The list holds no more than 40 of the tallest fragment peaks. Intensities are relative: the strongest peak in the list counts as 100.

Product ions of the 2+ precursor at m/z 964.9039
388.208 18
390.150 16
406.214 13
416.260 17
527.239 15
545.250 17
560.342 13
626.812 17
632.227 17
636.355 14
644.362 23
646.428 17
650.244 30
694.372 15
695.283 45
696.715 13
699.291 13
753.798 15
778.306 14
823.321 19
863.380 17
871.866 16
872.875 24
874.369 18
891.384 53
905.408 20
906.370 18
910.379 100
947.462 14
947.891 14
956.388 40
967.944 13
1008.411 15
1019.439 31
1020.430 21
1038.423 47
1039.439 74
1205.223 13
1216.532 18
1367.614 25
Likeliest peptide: VSC[Carbamidomethyl]SESQLQSQC[Carbamidomethyl]EQMK (0.90)
Modifications: carbamidomethylation on C3 and carbamidomethylation on C12
Mass error: -7.3 ppm
Explained intensity: 51%
From protein: Coiled-coil domain-containing protein 186 (CCDC186, Q7Z3E2)
Position in protein: 616-631
Species: Homo sapiens
Residues the ladder does not order: V1-S2, C3-S6, S10-Q11, C12-E13, Q14-K16
Ion assignments:
y3	406.214
y5	695.283
y7	910.379
y8	1038.423
y14++	871.866
b6	650.244
b7	778.306
b8	891.384
b9	1019.439
y8-H2O	1020.430
y15-H2O++	906.370
b6-H2O	632.227
b8-NH3	874.369
b11-H2O	1216.532
p-NH3++	956.388

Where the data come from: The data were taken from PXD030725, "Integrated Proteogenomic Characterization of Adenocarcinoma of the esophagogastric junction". Material from Homo sapiens was analysed. The digest was prepared with trypsin. Note that the instrument was autoflex.